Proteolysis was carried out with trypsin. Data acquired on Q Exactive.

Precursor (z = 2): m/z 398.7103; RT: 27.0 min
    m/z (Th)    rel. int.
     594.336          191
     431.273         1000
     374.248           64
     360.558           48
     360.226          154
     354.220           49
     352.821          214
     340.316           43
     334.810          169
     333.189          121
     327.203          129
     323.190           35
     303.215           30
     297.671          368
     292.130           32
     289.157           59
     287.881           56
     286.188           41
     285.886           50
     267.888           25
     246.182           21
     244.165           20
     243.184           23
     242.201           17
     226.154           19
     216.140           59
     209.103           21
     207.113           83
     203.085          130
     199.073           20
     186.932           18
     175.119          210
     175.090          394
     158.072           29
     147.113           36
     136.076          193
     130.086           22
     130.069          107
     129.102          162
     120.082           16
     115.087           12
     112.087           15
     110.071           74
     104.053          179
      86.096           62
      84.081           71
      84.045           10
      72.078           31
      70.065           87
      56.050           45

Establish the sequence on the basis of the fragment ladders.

The precursor appears at m/z 398.7103 with charge 2+; its neutral mass is 795.406 Da.

y ladder from the C-terminus, baseline water + proton = 19.018:
y1 175.119: +156.101 = R
y2 303.215: +128.096 = K
y3 374.248: +71.033 = A
y4 431.273: +57.025 = G
y5 594.336: +163.063 = Y
MH+ minus the last y ion: 202.08 = a gap that may be A + M, or C + V, or D + S, or T + T (this step gives no order)

That gives <202.08>YGAKR; these steps do not settle the rest.

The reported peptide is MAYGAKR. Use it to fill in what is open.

202.08: MA, 202.078 by calculation
Peptide mass: 795.406 Da (calculated).

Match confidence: 99%
Fragment annotation:
y4: 431.273
a2: 175.090
y5 2+: 297.671
y1: 175.119
immonium Y: 136.076
y5: 594.336
immonium M: 104.053
b2: 203.085
y6 2+: 333.189
immonium K-NH3: 84.081
y3: 374.248
y4 2+: 216.140
y5-NH3 2+: 289.157
y2-NH3: 286.188
internal AYG: 292.130
y2: 303.215
immonium R-NH3: 112.087